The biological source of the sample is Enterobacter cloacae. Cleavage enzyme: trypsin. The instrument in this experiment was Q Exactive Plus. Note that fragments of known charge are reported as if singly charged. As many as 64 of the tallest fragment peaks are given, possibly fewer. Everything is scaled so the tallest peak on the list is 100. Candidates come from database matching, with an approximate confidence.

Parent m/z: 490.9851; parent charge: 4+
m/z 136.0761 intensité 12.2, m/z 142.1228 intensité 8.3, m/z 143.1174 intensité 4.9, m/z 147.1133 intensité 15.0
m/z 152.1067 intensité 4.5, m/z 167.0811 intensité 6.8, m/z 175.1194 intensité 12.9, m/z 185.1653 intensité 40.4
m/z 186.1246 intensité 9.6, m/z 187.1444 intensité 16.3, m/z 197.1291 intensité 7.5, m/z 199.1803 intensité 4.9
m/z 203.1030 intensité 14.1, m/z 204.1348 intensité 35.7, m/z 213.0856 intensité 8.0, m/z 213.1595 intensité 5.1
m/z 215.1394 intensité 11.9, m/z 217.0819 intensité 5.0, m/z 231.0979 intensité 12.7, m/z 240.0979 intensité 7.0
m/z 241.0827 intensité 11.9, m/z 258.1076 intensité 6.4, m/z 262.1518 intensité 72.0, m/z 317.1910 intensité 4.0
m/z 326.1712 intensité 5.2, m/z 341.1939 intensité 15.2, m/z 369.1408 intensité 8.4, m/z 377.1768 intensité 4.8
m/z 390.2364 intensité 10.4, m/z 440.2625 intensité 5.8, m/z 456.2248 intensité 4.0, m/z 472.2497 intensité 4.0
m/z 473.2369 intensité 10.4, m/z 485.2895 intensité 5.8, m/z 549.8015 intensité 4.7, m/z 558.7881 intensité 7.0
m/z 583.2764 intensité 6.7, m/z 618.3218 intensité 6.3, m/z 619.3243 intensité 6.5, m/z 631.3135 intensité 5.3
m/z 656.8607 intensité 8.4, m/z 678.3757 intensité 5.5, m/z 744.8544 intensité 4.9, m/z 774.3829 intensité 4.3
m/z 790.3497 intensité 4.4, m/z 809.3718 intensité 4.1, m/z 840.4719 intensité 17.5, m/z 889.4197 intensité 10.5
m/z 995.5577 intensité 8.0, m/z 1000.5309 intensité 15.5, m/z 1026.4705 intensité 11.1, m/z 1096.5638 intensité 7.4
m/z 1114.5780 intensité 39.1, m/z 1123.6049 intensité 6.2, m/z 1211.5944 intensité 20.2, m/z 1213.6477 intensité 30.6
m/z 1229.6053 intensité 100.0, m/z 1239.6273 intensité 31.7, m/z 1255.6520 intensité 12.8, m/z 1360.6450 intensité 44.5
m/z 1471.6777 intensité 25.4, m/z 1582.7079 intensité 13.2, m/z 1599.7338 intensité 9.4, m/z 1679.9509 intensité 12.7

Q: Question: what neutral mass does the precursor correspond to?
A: A neutral mass of 1959.911 Da follows from (m/z − 1.00728) × 4.

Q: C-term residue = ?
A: K (lysine).

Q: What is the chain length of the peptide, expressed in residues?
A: 16 residues long.

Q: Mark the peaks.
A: 147.11 y1 | 204.13 y2 | 341.19 y3 | 440.26 y4 | 1000.53 y8 | 1114.58 y9 | 1229.61 y10 | 1360.65 y11 | 744.85 y12++ | 809.37 y13++ | 215.14 b2 | 186.12 y2-H2O | 1096.56 y9-H2O | 1211.59 y10-H2O | 1471.68 y12-NH3 | 1599.73 y13-H2O | 197.13 b2-H2O | 326.17 b3-H2O | 583.28 b5-H2O | 187.14 a2 | 203.10 int. TE-CO | 213.09 int. TE-H2O | 231.10 int. TE | 240.10 int. EQ-H2O | 258.11 int. EQ

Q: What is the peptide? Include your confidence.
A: LTEEQMN(deam)NFRQEVHGK (confidence 85%) / LTEEQMNN(deam)FRQEVHGK (confidence 10%)
Localization is not certain.